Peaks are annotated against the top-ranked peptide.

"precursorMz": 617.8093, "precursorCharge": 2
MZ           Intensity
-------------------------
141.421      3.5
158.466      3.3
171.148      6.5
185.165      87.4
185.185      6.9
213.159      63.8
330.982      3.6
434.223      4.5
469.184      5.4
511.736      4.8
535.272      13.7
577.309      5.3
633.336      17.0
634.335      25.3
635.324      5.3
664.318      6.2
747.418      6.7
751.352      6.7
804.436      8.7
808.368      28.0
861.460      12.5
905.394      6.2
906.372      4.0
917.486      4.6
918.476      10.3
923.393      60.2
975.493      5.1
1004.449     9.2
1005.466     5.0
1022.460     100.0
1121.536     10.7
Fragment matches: 434.223 -> y4, 535.272 -> y5, 664.318 -> y6, 751.352 -> y7, 808.368 -> y8, 923.393 -> y9, 1022.460 -> y10, 511.736 -> y10++, 1121.536 -> y11, 213.159 -> b2, 905.394 -> y9-H2O, 906.372 -> y9-NH3, 1004.449 -> y10-H2O, 185.165 -> a2
Putative peptide: IVVN[Deamidated]GSETGTEK
Estimated probability: 99%
Modified residues: deamidation on N4
Elemental formula: C51H87N13O22
Monoisotopic mass: 1233.6089 Da
Precursor mass error: -3.9 ppm
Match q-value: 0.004
Protein's organism: Eubacterium maltosivorans

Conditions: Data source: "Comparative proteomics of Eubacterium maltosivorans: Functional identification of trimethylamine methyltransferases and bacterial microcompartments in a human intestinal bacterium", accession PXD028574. Taxon: Eubacterium maltosivorans. Conditions of this sample: material: cells; medium: basal medium with 2.5 g/L peptone and 2.5 g/L yeast extract; treatment: carnitine; dose: 20 mM; time: late exponential phase. The proteins had been digested by trypsin. Acquired on Orbitrap Exploris 480 with HCD.